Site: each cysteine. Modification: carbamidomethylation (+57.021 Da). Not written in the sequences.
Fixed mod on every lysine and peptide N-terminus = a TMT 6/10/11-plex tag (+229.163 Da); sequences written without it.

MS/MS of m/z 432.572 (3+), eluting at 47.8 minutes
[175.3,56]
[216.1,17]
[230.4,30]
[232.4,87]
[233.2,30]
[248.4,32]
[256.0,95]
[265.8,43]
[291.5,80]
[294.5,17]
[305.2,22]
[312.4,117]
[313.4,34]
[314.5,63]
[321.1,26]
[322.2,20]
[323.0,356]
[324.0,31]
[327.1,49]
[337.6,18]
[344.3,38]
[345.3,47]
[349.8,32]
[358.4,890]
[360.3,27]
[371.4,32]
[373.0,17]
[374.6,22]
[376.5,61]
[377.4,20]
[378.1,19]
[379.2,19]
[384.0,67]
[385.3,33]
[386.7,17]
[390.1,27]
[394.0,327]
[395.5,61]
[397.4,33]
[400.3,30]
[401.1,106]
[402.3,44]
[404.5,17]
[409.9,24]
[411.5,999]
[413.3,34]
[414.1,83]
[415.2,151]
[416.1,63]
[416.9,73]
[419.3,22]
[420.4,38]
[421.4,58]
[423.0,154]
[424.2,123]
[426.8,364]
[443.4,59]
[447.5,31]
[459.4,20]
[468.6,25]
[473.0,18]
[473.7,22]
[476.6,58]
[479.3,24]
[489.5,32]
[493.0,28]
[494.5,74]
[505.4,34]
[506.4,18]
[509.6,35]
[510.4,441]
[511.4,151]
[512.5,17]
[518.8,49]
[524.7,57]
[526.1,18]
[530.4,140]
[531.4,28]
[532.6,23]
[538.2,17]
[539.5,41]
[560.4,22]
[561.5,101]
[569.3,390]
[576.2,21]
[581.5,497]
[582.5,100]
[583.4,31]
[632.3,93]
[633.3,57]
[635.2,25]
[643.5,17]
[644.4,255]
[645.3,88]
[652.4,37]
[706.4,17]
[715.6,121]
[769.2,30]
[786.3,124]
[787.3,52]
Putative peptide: N(+0.98)GQNAAVVHR
Estimated probability: 95%
Not ruled out: none close
Modified residues: deamidation on N1
Elemental formula: C51[13C]4H91N18[15N]O17
Calculated monoisotopic mass: 1294.6945 Da
Source protein: Torsin-1A-interacting protein 1 (Tor1aip1, Q921T2)
Residues: 483-492
Observed mass: 1294.694 Da
Order not fixed by the main ion series: G2-Q3
Identified fragments:
| m/z | ion |
|---|---|
| 411.5 | y3 |
| 358.4 | b5++ |
| 581.5 | y5 |
| 510.4 | y4 |
| 426.8 | p-H2O+++ |
| 323.0 | b4++ |
| 394.0 | b6++ |
| 644.4 | b4 |
| 511.4 | y4 iso1 |
| 530.4 | b3 |
| 715.6 | b5 |
| 312.4 | y2 |
| 561.5 | b9++ |
| 582.5 | y5 iso1 |
| 256.0 | y4++ |
| 645.3 | b4 iso1 |
| 291.5 | y5++ |
| 175.3 | y1 |
| 345.3 | b1 |
| 531.4 | b3 iso1 |

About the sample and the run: Sample source (organism): Mus musculus. The sample: strain: C2C12; material: myoblast cells; treatment: APEX-galectin-1 proximity labeling; extract: streptavidin enrichment of biotinylated proteins. Digested with trypsin. How were the spectra acquired? On Orbitrap Fusion, using CID. Fragment tolerance: 0.5 m/z.